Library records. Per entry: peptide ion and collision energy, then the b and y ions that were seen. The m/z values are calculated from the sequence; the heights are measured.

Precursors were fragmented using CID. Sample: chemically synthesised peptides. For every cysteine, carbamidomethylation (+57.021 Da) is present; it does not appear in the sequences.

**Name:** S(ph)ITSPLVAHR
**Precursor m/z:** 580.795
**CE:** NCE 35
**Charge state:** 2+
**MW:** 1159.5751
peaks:
{175.119, 70} "y1",
{281.090, 110} "b2",
{298.187, 20} "y5^2+",
{312.178, 150} "y2",
{346.714, 220} "y6^2+",
{382.137, 130} "b3",
{383.215, 629} "y3",
{390.230, 170} "y7^2+",
{440.754, 879} "y8^2+",
{469.169, 50} "b4",
{482.283, 190} "y4",
{493.739, 30} "b9^2+",
{497.296, 230} "y9^2+",
{566.222, 90} "b5",
{595.367, 50} "y5",
{679.306, 30} "b6",
{692.420, 999} "y6",
{778.375, 40} "b7",
{779.452, 480} "y7",
{849.412, 10} "b8",
{880.500, 120} "y8",
{986.471, 70} "b9"

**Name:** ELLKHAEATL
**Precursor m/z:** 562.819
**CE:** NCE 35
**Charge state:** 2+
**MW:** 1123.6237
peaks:
{233.150, 252} "y2",
{243.134, 126} "b2",
{304.187, 63} "y3",
{356.218, 42} "b3",
{385.214, 21} "y7^2+",
{411.229, 42} "b7^2+",
{433.229, 95} "y4",
{441.756, 200} "y8^2+",
{446.748, 179} "b8^2+",
{484.313, 42} "b4",
{497.272, 999} "b9^2+",
{498.298, 137} "y9^2+",
{504.266, 42} "y5",
{621.372, 21} "b5",
{641.325, 168} "y6",
{692.409, 147} "b6",
{769.420, 189} "y7",
{821.452, 210} "b7",
{882.504, 168} "y8",
{892.489, 294} "b8",
{993.536, 32} "b9"

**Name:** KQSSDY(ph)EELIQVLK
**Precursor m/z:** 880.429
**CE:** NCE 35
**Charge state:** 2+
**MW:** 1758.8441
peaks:
{257.161, 50} "b2",
{260.197, 80} "y2",
{344.193, 60} "b3",
{359.265, 270} "y3",
{431.225, 40} "b4",
{486.292, 10} "y8^2+",
{487.324, 619} "y4",
{524.187, 30} "b8^2+",
{546.252, 300} "b5",
{580.729, 250} "b9^2+",
{600.408, 390} "y5",
{607.807, 50} "y9^2+",
{637.271, 160} "b10^2+",
{665.321, 30} "y10^2+",
{701.300, 200} "b11^2+",
{708.837, 40} "y11^2+",
{713.492, 410} "y6",
{750.835, 370} "b12^2+",
{752.353, 30} "y12^2+",
{789.281, 230} "b6",
{807.377, 619} "b13^2+",
{816.382, 420} "y13^2+",
{842.535, 240} "y7",
{918.324, 140} "b7",
{971.577, 250} "y8",
{1047.367, 360} "b8",
{1160.451, 829} "b9",
{1214.607, 739} "y9",
{1273.535, 999} "b10",
{1329.634, 230} "y10",
{1401.593, 330} "b11",
{1416.666, 509} "y11",
{1500.662, 430} "b12",
{1503.698, 969} "y12",
{1613.746, 230} "b13",
{1631.756, 30} "y13"

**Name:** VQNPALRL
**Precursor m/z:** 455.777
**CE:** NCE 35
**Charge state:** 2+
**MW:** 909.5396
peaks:
{228.134, 480} "b2",
{288.203, 80} "y2",
{342.177, 260} "b3",
{390.230, 270} "b7^2+",
{401.287, 20} "y3",
{406.243, 110} "y7^2+",
{472.324, 20} "y4",
{510.267, 10} "b5",
{569.377, 500} "y5",
{623.351, 40} "b6",
{683.420, 999} "y6"

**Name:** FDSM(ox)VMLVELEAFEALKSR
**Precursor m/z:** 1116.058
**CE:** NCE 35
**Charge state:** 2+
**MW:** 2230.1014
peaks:
{390.246, 71} "y3",
{497.170, 24} "b4",
{503.330, 95} "y4",
{574.367, 238} "y5",
{596.238, 48} "b5",
{646.846, 48} "y11^2+",
{703.410, 214} "y6",
{727.279, 95} "b6",
{818.442, 119} "y14^2+",
{840.363, 190} "b7",
{850.478, 428} "y7",
{867.977, 119} "y15^2+",
{921.515, 571} "y8",
{939.431, 190} "b8",
{941.494, 48} "y16^2+",
{985.010, 690} "y17^2+",
{1029.002, 143} "b18^2+",
{1042.524, 166} "y18^2+",
{1050.558, 547} "y9",
{1068.474, 214} "b9",
{1163.642, 452} "y10",
{1181.558, 48} "b10",
{1292.684, 999} "y11",
{1310.601, 71} "b11",
{1381.638, 71} "b12",
{1391.753, 547} "y12",
{1504.837, 333} "y13",
{1528.706, 48} "b13",
{1635.877, 262} "y14",
{1657.749, 48} "b14",
{1734.946, 48} "y15",
{1841.870, 48} "b16"

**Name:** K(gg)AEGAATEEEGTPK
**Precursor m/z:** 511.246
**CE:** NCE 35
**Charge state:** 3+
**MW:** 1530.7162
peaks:
{244.166, 579} "y2",
{314.182, 50} "b2",
{321.664, 40} "b6^2+",
{330.664, 20} "y6^2+",
{345.213, 200} "y3",
{372.188, 140} "b7^2+",
{395.185, 70} "y7^2+",
{402.235, 210} "y4",
{436.709, 250} "b8^2+",
{443.225, 60} "b3",
{445.709, 290} "y8^2+",
{481.227, 80} "y9^2+",
{501.230, 180} "b9^2+",
{531.277, 200} "y5",
{545.257, 20} "y11^2+",
{565.752, 370} "b10^2+",
{571.283, 130} "b5",
{594.262, 400} "b11^2+",
{609.778, 30} "y12^2+",
{642.321, 310} "b6",
{644.786, 999} "b12^2+",
{645.296, 759} "y13^2+",
{660.320, 370} "y6",
{693.313, 40} "b13^2+",
{743.368, 70} "b7",
{789.362, 130} "y7",
{872.411, 50} "b8",
{890.410, 30} "y8"

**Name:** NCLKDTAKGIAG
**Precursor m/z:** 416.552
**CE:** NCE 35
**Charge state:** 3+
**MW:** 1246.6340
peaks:
{147.076, 100} "y2",
{258.661, 40} "y6^2+",
{275.081, 340} "b2",
{309.184, 30} "y7^2+",
{316.147, 50} "b5^2+",
{317.182, 20} "y4",
{366.698, 110} "y8^2+",
{388.165, 140} "b3",
{402.189, 90} "b7^2+",
{430.745, 70} "y9^2+",
{445.277, 100} "y5",
{466.237, 30} "b8^2+",
{487.287, 999} "y10^2+",
{494.748, 30} "b9^2+",
{516.260, 130} "b4",
{551.290, 430} "b10^2+",
{567.303, 190} "y11^2+",
{586.808, 829} "b11^2+",
{617.362, 30} "y7",
{631.287, 20} "b5",
{732.334, 40} "b6",
{803.372, 30} "b7"

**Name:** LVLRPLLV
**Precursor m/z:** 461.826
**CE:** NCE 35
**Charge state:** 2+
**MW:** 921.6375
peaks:
{213.160, 290} "b2",
{231.170, 70} "y2",
{299.208, 30} "y5^2+",
{326.244, 50} "b3",
{344.254, 40} "y3",
{346.745, 50} "b6^2+",
{355.750, 40} "y6^2+",
{403.287, 779} "b7^2+",
{405.284, 90} "y7^2+",
{441.307, 340} "y4",
{482.345, 190} "b4",
{579.398, 50} "b5",
{597.408, 80} "y5",
{692.482, 180} "b6",
{710.492, 999} "y6",
{805.566, 559} "b7",
{809.561, 40} "y7"